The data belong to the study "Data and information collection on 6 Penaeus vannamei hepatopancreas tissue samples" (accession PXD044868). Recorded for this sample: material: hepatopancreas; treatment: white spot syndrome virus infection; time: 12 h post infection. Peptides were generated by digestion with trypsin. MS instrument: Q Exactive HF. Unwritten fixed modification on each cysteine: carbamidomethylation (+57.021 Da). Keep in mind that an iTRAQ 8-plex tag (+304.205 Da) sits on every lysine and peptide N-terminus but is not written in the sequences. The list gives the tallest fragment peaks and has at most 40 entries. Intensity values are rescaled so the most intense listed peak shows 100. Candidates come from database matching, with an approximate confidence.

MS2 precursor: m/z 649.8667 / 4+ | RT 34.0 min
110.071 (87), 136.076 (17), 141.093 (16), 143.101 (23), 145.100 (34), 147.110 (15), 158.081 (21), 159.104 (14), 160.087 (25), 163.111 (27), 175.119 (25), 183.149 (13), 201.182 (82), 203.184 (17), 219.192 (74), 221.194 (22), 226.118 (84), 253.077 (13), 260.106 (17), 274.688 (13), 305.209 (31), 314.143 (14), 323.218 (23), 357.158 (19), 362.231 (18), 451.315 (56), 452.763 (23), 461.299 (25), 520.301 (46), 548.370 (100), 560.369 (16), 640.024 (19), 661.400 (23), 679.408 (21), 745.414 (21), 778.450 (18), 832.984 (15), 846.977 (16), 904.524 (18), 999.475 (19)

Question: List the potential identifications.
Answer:
#1 GVVVDKDFSHPQMPK	90%

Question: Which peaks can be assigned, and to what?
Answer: 110.071 -> imm H, 274.688 -> y2^2, 357.158 -> int(PQM), 362.231 -> b1, 451.315 -> y1, 452.763 -> y5^2, 461.299 -> b2, 548.370 -> y2, 560.369 -> b3, 640.024 -> b12^3, 661.400 -> b7^2, 679.408 -> y3, 778.450 -> b9^2, 846.977 -> b10^2, 904.524 -> y5

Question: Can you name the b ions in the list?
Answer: b1, b2, b3, b7, b9, b10 and b12.

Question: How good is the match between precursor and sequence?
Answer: The calculated m/z is 649.8726, so the error is -9.0 ppm.